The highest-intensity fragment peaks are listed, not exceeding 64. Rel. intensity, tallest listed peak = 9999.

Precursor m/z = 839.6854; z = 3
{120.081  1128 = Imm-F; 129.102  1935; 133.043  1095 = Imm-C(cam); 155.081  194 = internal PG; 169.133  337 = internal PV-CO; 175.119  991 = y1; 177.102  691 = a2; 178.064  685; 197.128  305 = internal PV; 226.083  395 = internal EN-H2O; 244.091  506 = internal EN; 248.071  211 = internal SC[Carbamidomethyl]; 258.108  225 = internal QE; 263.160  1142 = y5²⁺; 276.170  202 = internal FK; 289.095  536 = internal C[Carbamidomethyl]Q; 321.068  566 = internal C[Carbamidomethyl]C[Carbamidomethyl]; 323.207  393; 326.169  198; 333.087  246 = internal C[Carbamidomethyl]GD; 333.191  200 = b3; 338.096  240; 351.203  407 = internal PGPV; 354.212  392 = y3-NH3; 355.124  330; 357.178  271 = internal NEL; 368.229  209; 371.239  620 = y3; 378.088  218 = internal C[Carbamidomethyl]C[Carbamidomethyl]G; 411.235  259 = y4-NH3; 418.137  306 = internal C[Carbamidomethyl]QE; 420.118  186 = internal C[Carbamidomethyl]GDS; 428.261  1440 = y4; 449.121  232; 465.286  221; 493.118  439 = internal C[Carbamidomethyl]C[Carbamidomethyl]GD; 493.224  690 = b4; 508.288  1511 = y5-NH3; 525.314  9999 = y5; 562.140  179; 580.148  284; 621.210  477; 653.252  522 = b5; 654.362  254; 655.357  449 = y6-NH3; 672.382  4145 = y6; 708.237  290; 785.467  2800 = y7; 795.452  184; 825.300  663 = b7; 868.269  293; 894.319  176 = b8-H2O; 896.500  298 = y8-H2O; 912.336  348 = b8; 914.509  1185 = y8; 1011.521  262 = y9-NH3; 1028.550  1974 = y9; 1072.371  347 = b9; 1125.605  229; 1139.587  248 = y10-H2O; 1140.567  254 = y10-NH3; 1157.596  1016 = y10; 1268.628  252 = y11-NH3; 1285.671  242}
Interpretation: GFKC[Carbamidomethyl]C[Carbamidomethyl]GDSC[Carbamidomethyl]C[Carbamidomethyl]QENELFPGPVR (99%)
Calculated monoisotopic mass: 2516.0341 Da
Share of listed intensity explained: 86%
Backbone bonds with an ion: 15 of 20
Precursor neutral mass: 2516.034 Da
Order taken from the database: G1-K3, G6-D7, C10-Q11, P19-V20

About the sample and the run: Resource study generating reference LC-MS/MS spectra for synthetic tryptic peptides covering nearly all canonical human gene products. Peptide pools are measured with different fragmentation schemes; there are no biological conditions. Sample details: run type: standard. Which fragmentation method? HCD. The sample consists of synthetic peptides.